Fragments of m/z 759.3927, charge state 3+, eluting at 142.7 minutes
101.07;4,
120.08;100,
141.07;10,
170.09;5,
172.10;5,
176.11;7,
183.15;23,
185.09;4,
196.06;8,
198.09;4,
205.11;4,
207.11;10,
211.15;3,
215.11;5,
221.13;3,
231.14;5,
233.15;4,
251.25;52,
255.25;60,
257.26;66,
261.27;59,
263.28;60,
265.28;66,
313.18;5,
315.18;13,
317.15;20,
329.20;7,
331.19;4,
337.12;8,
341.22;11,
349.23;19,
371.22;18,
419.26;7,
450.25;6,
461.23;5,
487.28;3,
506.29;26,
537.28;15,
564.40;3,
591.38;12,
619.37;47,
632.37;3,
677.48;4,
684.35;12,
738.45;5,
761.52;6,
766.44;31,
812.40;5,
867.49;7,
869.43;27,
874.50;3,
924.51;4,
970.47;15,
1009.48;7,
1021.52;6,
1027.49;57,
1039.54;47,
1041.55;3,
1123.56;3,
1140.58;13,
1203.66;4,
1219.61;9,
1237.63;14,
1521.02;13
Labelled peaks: {"450.25": "y3 +FQR", "537.28": "y4 +S", "684.35": "y5 +F", "812.40": "y6 +Q", "869.43": "y7 +G", "970.47": "y8 +T", "1027.49": "y9 +G", "1140.58": "y10 +L", "1237.63": "y11 +P", "419.26": "b1 +(tmtpro)-N", "506.29": "b2 +S", "619.37": "b3 +L", "766.44": "b4 +F", "867.49": "b5 +T", "924.51": "b6 +G", "1039.54": "b7 +D", "1009.48": "y9-H2O", "1123.56": "y10-NH3", "1219.61": "y11-H2O", "1021.52": "b7-H2O", "591.38": "a3", "738.45": "a4", "120.08": "immonium F"}
Peptide matches:
1. (tmtpro)-NSLFTGDPLGTGQFSFQR: 99%
Chemical formula: C96[13C]7H155N25[15N]2O31 | Monoisotopic mass: 2275.1558 Da | Intensity explained: 44% | Bond coverage: 15 of 17 | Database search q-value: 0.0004 | Stretches of unproven order: F16-R18

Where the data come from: Species sampled: Cricetulus griseus. Conditions of this sample: run type: fraction series; strain: CHO-K1 GS; material: cells; extract: tryptic peptides, high pH reversed-phase fraction; fraction: fraction 4. Digest: trypsin. Note that the instrument was timsTOF Pro.